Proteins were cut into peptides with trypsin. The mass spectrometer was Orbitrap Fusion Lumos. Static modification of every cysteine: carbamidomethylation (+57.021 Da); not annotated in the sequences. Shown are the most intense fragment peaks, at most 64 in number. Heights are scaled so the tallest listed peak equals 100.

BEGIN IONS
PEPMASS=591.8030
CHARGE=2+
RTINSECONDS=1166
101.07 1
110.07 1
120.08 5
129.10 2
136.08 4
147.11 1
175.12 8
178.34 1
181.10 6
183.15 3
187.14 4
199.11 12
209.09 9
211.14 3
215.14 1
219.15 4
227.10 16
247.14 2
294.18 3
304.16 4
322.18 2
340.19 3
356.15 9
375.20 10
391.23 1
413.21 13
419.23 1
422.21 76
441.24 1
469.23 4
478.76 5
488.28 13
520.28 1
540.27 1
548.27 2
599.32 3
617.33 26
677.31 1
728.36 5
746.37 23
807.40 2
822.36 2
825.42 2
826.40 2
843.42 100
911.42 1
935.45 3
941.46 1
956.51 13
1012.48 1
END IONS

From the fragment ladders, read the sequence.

Converting the precursor at m/z 591.8030 (2+) to neutral mass gives 1181.591 Da.

Start at 19.018 (water plus a proton) and follow the y series from the C-terminus:
y1 175.12: +156.10 = R
y2 304.16: +129.04 = E
y3 375.20: +71.04 = A
y4 488.28: +113.08 = L/I
y5 617.33: +129.05 = E
y6 746.37: +129.04 = E
y7 843.42: +97.05 = P
y8 956.51: +113.09 = L/I
Difference between MH+ and the last y ion: 226.09 = a gap, perhaps E + P

We read the b series from the N-terminus, starting from a proton (1.007):
b2 227.10: +226.09 = a gap, perhaps E + P
b3 340.19: +113.09 = L/I

So far the sequence reads {226.09}LPEELAER, with masses in place of the unread parts. L is written for L/I.

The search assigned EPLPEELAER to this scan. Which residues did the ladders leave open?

226.09 Da is EP, whose residues add up to 226.095.
Total: 1181.593 Da calculated, 1181.591 Da from the precursor.

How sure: 99%
Ions assigned: y7 843.42, y7^2+ 422.21, y5 617.33, y6 746.37, b2 227.10, y8 956.51, y7-H2O^2+ 413.21, y4 488.28, a2 199.11, y3 375.20, int(PEE) 356.15, b2-H2O 209.09, y1 175.12, y8^2+ 478.76, y6-H2O 728.36, y2 304.16, int(LPEE) 469.23, int(PL-CO) 183.15, int(PL) 211.14, y5-H2O 599.32, b3 340.19, y7-H2O 825.42, b5-H2O 548.27, b3-H2O 322.18, b4-H2O 419.23, int(PEELA) 540.27, b6-H2O 677.31